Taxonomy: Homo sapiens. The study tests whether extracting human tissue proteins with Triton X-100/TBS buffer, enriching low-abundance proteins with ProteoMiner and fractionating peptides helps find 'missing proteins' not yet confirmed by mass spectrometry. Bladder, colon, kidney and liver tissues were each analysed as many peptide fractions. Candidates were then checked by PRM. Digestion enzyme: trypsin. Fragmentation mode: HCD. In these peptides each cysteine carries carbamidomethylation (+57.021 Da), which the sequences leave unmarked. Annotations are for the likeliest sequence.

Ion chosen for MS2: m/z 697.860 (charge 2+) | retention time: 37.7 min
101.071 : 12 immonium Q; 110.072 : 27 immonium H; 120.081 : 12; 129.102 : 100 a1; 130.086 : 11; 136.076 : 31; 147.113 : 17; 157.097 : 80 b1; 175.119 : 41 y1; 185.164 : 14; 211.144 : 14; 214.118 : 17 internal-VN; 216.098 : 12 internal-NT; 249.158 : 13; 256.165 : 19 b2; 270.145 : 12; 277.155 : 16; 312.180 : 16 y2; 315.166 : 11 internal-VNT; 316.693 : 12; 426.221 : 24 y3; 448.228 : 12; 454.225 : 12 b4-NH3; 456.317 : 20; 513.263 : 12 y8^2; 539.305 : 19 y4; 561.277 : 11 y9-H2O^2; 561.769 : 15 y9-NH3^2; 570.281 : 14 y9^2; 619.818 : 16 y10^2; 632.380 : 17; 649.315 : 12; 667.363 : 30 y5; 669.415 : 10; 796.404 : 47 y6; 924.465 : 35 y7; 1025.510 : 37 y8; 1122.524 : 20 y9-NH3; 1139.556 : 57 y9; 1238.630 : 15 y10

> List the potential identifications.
{"(carb)-IVNTQEQLNHR": 0.99}

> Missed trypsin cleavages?
None present.

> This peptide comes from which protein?
Spectrin beta chain, non-erythrocytic 2 (SPTBN2, O15020), residues 929 to 939.

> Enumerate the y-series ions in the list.
y1, y2, y3, y4, y5, y6, y7, y8, y9 and y10.